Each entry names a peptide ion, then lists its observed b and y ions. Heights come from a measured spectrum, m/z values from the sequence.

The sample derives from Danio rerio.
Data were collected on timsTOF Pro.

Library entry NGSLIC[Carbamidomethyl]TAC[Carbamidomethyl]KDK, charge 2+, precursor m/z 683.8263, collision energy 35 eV
(259.104 331) b3;
(262.140 375) y2;
(372.188 824) b4;
(390.235 397) y3;
(485.272 287) b5;
(550.265 441) y4;
(621.302 302) y5;
(645.302 74) b6;
(722.350 926) y6;
(746.350 265) b7;
(817.387 154) b8;
(882.381 1000) y7;
(977.418 235) b9;
(995.465 132) y8;
(1108.549 360) y9;
(1220.540 96) b11;
(1252.602 66) y11

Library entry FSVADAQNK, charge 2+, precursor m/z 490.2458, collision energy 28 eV
(235.108 244) b2;
(261.156 782) y2;
(389.214 1000) y3;
(405.213 289) b4;
(460.251 487) y4;
(575.278 500) y5;
(591.277 256) b6;
(646.315 321) y6;
(745.384 327) y7;
(832.416 327) y8

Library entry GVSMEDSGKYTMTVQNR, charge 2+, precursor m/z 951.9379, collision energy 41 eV
(244.129 164) b3;
(289.162 164) y2;
(417.220 709) y3;
(504.212 182) b5;
(516.289 545) y4;
(617.337 200) y5;
(619.239 364) b6;
(706.271 364) b7;
(748.377 600) y6;
(763.293 945) b8;
(849.425 1000) y7;
(891.388 563) b9;
(1012.488 1000) y8;
(1054.451 400) b10;
(1155.499 418) b11;
(1284.636 563) y11

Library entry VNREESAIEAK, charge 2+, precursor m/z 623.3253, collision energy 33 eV
(218.150 279) y2;
(347.193 209) y3;
(370.220 201) b3;
(460.277 45) y4;
(618.346 86) y6;
(628.305 361) b5;
(715.337 201) b6;
(747.388 45) y7;
(786.374 1000) b7;
(876.431 94) y8;
(899.458 262) b8;
(1028.501 471) b9;
(1099.538 86) b10;
(1146.575 78) y10

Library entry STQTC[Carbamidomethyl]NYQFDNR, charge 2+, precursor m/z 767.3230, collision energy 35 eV
(289.162 393) y2;
(317.146 195) b3;
(404.189 669) y3;
(418.193 525) b4;
(551.257 1000) y4;
(578.224 210) b5;
(679.316 903) y5;
(692.267 140) b6;
(842.379 377) y6;
(855.330 171) b7;
(956.422 261) y7;
(983.389 35) b8;
(1116.453 175) y8;
(1130.457 78) b9;
(1217.500 121) y9;
(1245.484 35) b10;
(1345.559 43) y10

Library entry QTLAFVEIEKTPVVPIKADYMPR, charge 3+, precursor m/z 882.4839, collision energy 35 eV
(230.114 89) b2;
(272.172 13) y2;
(343.198 47) b3;
(403.212 34) y3;
(414.235 126) b4;
(440.721 118) y7^2;
(545.789 163) y9^2;
(561.303 13) b5;
(566.276 30) y4;
(595.324 64) y10^2;
(630.845 85) b11^2;
(660.372 50) b6;
(679.372 16) b12^2;
(681.302 28) y5;
(693.384 30) y12^2;
(728.906 106) b13^2;
(743.908 33) y13^2;
(752.340 59) y6;
(778.440 58) b14^2;
(789.414 16) b7;
(807.955 34) y14^2;
(826.967 58) b15^2;
(872.477 64) y15^2;
(880.435 96) y7;
(883.509 1000) b16^2;
(902.498 34) b8;
(929.019 16) y16^2;
(993.519 14) y8;
(993.540 119) y17^2;
(1031.541 34) b9;
(1040.588 30) b19^2;
(1043.074 51) y18^2;
(1090.571 61) y9;
(1116.609 41) y19^2;
(1152.127 55) y20^2;
(1159.636 13) b10;
(1208.669 25) y21^2;
(1385.761 34) y12;
(1555.873 16) b14

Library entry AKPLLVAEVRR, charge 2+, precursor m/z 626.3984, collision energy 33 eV
(200.139 124) b2;
(297.192 259) b3;
(331.220 225) y2;
(410.276 242) b4;
(430.288 742) y3;
(523.360 56) b5;
(559.331 371) y4;
(622.429 315) b6;
(630.368 1000) y5;
(693.466 315) b7;
(729.437 517) y6;
(822.508 197) b8;
(842.521 270) y7;
(921.577 129) b9;
(955.605 360) y8;
(1052.657 67) y9;
(1077.678 51) b10